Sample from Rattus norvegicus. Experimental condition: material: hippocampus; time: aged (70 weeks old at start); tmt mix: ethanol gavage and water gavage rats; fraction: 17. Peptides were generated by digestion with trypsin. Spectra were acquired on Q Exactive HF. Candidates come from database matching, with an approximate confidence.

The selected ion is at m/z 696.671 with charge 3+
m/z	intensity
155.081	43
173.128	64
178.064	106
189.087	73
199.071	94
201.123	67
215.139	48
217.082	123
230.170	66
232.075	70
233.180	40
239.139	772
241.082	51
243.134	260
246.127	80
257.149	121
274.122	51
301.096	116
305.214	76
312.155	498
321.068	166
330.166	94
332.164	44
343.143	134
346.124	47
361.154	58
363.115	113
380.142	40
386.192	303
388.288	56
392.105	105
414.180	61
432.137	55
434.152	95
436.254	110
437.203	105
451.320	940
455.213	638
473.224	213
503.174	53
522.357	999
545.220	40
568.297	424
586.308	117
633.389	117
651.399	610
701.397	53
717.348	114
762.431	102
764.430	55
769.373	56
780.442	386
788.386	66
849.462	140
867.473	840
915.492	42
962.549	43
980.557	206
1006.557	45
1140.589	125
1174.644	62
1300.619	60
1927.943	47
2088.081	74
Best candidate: [Acetyl]-TLESIMAC[Carbamidomethyl]C[Carbamidomethyl]LSEEAK[TMTpro]
Match probability: 99%
PTMs: acetylation on the N-terminus, carbamidomethylation on C8, carbamidomethylation on C9 and a TMTpro tag on K15 | Molecular formula: C80[13C]7H147N19[15N]2O31S3 | Calculated mass: 2086.9910 Da | Intensity explained: 88% | Bond coverage: 13 of 14 | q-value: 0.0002 | Protein's organism: Rattus norvegicus | Stretches of unproven order: T1-L2
Ion assignments:
ion	m/z
internal-SI-CO	173.128
internal-ES-CO	189.087
internal-ES-H2O	199.071
internal-SI	201.123
internal-LE-CO	215.139
internal-ES	217.082
internal-AC[Carbamidomethyl]	232.075
b2-H2O	239.139
internal-LE	243.134
internal-C[Carbamidomethyl]L-CO	246.127
b2	257.149
internal-C[Carbamidomethyl]L	274.122
intact tag	305.214
internal-LES-H2O	312.155
internal-C[Carbamidomethyl]C[Carbamidomethyl]	321.068
internal-LES	330.166
internal-SIM	332.164
internal-C[Carbamidomethyl]LS-H2O	343.143
internal-SEE	346.124
internal-C[Carbamidomethyl]LS	361.154
internal-MAC[Carbamidomethyl]	363.115
b3	386.192
internal-AC[Carbamidomethyl]C[Carbamidomethyl]	392.105
internal-C[Carbamidomethyl]C[Carbamidomethyl]L	434.152
y1	451.320
b4-H2O	455.213
b4	473.224
y2	522.357
b5-H2O	568.297
b5	586.308
y3-H2O	633.389
y3	651.399
b6	717.348
y4-H2O	762.431
y4	780.442
b7	788.386
y5-H2O	849.462
y5	867.473
y6-H2O	962.549
y6	980.557
y7	1140.589
y8	1300.619
Likely co-fragmented peptide: [TMTpro]-MPPAVDPAELFVLTER/3 at m/z 697.05, with b4 701.397, y6 764.430, b6 915.492, y8 1006.557, y10 1174.644